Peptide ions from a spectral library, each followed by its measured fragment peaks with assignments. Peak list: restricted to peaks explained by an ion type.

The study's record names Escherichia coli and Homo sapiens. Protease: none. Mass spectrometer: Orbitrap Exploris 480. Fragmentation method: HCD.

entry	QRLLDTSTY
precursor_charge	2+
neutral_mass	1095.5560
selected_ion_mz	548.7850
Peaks
> 136.0757 [55] (imm. Y)
> 182.0810 [71] (y1)
> 265.1171 [12] (y2-H2O)
> 283.1284 [41] (y2)
> 626.3628 [100] (b5)
> 727.4082 [29] (b6)
> 786.4435 [22] (a7)
> 796.4292 [51] (b7-H2O)
> 814.4417 [37] (b7)
> 887.4957 [26] (a8)
> 897.4780 [20] (b8-H2O)
> 915.4885 [26] (b8)
//
Certainty: 0.99

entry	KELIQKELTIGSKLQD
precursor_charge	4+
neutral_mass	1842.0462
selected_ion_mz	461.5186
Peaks
> 134.0449 [28] (y1)
> 215.1393 [14] (internal LT)
> 240.1342 [21] (b2-H2O)
> 242.1506 [12] (internal IQ)
> 245.0757 [11] (y2-NH3)
> 258.1438 [16] (b2)
> 273.1548 [12] (internal GSK)
> 353.2188 [11] (b3-H2O)
> 371.2287 [37] (b3)
> 386.2419 [32] (internal IGSK)
> 435.2592 [12] (b7^2)
> 472.2780 [22] (internal KELT)
> 484.3170 [29] (b4)
> 491.8026 [18] (b8^2)
> 503.2852 [17] (y4)
> 533.3198 [28] (b9-H2O^2)
> 542.3237 [29] (b9^2)
> 590.3140 [19] (y5)
> 630.3057 [30] (y6-NH3)
> 647.3357 [100] (y6)
//
Certainty: 0.99